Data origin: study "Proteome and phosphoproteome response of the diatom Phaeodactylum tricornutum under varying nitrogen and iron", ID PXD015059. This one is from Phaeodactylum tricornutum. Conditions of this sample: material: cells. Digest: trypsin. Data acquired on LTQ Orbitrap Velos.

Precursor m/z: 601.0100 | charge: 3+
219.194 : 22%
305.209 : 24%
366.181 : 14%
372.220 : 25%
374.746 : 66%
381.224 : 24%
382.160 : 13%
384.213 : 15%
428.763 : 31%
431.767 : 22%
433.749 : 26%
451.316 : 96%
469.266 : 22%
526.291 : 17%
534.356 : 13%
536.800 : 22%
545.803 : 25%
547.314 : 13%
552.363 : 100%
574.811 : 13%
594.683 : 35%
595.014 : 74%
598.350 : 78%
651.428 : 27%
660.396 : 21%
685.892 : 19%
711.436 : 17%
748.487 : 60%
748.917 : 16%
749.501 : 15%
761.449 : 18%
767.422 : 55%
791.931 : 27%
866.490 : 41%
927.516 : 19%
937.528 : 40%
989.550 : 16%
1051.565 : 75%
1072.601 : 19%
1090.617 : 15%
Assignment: [iTRAQ8plex]-GANITLDTIM[Oxidation]K[iTRAQ8plex]
Confidence: 90%
Modified residues: an iTRAQ 8-plex tag on the N-terminus, oxidation on M10 and an iTRAQ 8-plex tag on K11 | Mass error: -10.8 ppm | Matched intensity: 36% | Backbone bonds with an ion: 8 of 10 | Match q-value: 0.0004
Peak labels:
y1: 451.316
y2: 598.350
parent-H2O^3+: 595.014
y4-CH4SO: 748.487
b4: 660.396
y5: 927.516
b8-H2O: 1072.601
b5: 761.449
y3: 711.436
b7: 989.550
b8: 1090.617
b3: 547.314
y2-CH4SO: 534.356